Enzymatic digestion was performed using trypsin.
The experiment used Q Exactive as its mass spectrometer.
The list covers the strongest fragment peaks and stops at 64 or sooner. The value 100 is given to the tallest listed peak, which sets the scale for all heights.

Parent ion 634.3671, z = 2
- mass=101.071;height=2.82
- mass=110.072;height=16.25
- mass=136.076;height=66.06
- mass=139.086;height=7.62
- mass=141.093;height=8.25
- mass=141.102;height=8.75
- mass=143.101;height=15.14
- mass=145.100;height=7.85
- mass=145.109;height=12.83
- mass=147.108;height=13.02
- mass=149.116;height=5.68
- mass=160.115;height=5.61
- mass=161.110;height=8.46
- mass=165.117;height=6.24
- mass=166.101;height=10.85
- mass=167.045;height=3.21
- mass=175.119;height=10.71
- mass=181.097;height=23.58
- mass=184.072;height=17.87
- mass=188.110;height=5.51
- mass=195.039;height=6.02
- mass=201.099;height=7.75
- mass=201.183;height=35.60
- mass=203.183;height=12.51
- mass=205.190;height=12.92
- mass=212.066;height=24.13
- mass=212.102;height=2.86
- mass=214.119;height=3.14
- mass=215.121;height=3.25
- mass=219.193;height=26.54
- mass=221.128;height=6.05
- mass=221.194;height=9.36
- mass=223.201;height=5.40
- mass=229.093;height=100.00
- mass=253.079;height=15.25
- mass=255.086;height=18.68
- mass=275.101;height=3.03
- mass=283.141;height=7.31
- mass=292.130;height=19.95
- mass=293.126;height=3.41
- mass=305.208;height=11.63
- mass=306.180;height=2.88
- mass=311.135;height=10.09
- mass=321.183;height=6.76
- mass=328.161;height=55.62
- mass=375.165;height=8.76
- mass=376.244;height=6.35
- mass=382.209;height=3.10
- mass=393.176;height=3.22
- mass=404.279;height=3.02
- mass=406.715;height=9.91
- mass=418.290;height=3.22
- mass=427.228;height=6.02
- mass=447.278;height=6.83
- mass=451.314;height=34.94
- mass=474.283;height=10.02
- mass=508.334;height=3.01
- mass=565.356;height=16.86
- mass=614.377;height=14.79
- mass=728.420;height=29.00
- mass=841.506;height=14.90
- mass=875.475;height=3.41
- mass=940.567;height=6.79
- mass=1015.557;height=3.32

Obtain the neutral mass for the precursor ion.
1266.720 Da, where the mass equals 2 times (m/z − 1.00728).

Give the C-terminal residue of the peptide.
Lysine, symbol K.

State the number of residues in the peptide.
The peptide is 8 residues long.

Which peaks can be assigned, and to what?
451.314 (y1 +K(+304.21)) | 614.377 (y2 +Y) | 728.420 (y3 +N) | 841.506 (y4 +I) | 940.567 (y5 +V) | 229.093 (b2 +NN) | 328.161 (b3 +V) | 427.228 (b4 +V) | 212.066 (b2-NH3) | 311.135 (b3-NH3) | 201.099 (a2) | 214.119 (int NV) | 136.076 (immonium Y)

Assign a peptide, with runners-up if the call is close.
NNVVINYK(+304.21)
Estimated confidence: confident